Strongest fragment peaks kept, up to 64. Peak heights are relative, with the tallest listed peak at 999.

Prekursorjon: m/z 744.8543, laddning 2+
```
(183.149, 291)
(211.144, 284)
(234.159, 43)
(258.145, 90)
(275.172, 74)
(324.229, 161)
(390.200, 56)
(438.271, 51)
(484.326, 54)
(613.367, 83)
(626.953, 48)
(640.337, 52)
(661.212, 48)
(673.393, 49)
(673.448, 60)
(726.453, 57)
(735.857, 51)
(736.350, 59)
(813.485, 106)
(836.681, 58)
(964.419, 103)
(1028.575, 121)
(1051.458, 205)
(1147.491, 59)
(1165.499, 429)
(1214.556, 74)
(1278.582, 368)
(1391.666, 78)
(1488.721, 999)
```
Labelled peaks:
183.149,a2
211.144,b2
258.145,y2-NH3
275.172,y2
324.229,b3
390.200,y3
438.271,b4
735.857,precursor-H2O^2
736.350,precursor-NH3^2
964.419,y8
1051.458,y9
1147.491,y10-H2O
1165.499,y10
1214.556,b11
1278.582,y11
1391.666,y12
1488.721,precursor
Sequence: PLLNSSETQEDQK
ID confidence: good, 90%
Molecular formula: C61H101N17O26 | Calculated monoisotopic mass: 1487.7104 Da | Intensity explained: 82% | Bond coverage: 7 of 12 | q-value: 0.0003 | Neutral mass: 1487.694 Da

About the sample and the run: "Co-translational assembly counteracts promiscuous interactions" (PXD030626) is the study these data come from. Taxonomy: Saccharomyces cerevisiae. The study asks whether structural motifs in yeast nucleoporins drive co-translational assembly of nuclear pore subcomplexes. Quantitative mass spectrometry of StrepII-tagged Nsp1 pull-downs compared complex composition between Nup57 wild-type and Nup57 mutant strains (alpha-beta domain deletion and CCS1 chimeras with Nup82). Experimental condition: material: affinity pull-down eluate. Peptides were produced with trypsin as the protease. MS/MS acquired on Orbitrap Fusion Lumos. Note that fragments of known charge are reported as if singly charged.